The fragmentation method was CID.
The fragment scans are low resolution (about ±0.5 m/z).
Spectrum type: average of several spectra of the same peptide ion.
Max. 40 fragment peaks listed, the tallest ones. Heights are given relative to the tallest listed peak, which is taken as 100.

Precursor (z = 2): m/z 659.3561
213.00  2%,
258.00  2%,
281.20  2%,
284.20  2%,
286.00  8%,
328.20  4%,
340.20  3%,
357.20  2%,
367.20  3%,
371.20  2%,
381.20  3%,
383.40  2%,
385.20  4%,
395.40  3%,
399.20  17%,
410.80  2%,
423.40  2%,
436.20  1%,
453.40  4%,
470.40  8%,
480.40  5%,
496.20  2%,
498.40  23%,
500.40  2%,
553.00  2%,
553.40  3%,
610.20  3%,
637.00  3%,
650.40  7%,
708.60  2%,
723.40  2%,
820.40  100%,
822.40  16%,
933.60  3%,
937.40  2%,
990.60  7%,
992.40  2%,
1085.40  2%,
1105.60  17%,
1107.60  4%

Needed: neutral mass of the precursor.
Take the m/z, subtract 1.00728, multiply what remains by 2, and you get 1316.698 Da.

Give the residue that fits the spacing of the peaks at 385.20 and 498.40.
The interval measures 113.20 and matches leucine or isoleucine (L/I), residue mass 113.08.

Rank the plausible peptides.
IVDGLPINDFSK
Est. probability: 0.99
Runners-up: none in contention

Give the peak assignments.
y3 at 381.20, y4 at 496.20, y5 at 610.20, y7 at 820.40, y7++ at 410.80, y8 at 933.60, y9 at 990.60, y10 at 1105.60, y10++ at 553.40, b2 at 213.00, b3 at 328.20, b4 at 385.20, b5 at 498.40, b8 at 822.40, b9 at 937.40, b4-H2O at 367.20, b5-H2O at 480.40, a5 at 470.40, prec-H2O++ at 650.40

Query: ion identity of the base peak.
The identity of the m/z 820.40 peak is y7: the last 7 residues (PINDFSK), charge 1+.

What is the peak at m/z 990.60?
For m/z 990.60, the assignment is y9: the last 9 residues (GLPINDFSK), charge 1+.

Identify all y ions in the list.
y3, y4, y5, y7, y8, y9 and y10.

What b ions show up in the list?
b2, b3, b4, b5, b8 and b9.